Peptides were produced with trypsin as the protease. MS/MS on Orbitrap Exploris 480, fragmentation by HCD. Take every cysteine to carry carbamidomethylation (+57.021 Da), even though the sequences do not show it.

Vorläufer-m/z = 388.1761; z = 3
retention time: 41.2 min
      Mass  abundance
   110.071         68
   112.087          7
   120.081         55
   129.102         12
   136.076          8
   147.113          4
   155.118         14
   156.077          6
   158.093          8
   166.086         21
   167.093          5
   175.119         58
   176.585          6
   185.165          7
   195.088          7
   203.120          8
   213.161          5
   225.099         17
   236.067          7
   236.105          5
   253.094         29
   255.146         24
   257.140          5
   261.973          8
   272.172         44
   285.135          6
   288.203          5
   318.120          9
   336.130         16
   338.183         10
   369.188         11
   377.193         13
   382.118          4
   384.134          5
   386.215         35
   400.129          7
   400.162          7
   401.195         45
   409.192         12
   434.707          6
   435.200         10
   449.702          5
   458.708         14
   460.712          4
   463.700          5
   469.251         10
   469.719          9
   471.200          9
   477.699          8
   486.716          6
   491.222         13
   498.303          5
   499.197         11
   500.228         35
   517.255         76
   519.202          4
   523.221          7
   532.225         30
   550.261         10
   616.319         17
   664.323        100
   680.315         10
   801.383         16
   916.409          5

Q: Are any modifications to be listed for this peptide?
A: Yes, it carries oxidation on M2.

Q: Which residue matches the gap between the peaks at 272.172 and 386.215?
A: Here the gap is 114.043, a match for asparagine (N) with its residue mass of 114.043.

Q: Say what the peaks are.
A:
m/z 110.071: Imm-H
m/z 112.087: Imm-R-NH3
m/z 120.081: Imm-F
m/z 158.093: y1-NH3
m/z 175.119: y1
m/z 225.099: int. DH-CO
m/z 253.094: int. DH
m/z 255.146: y2-NH3
m/z 257.140: int. HF-CO
m/z 272.172: y2
m/z 285.135: int. HF
m/z 369.188: y3-NH3
m/z 386.215: y3
m/z 400.129: int. M[+15.9949]DH
m/z 400.162: int. DHF
m/z 401.195: y6++
m/z 435.200: b4-CH4SO
m/z 449.702: y7-H2O++
m/z 458.708: y7++
m/z 471.200: a4
m/z 499.197: b4
m/z 500.228: y4-NH3
m/z 517.255: y4
m/z 523.221: y8-H2O++
m/z 532.225: y8++
m/z 664.323: y5
m/z 801.383: y6
m/z 916.409: y7

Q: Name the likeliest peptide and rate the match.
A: VM[+15.9949]DHFMNPR, 99%

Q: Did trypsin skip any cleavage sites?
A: No.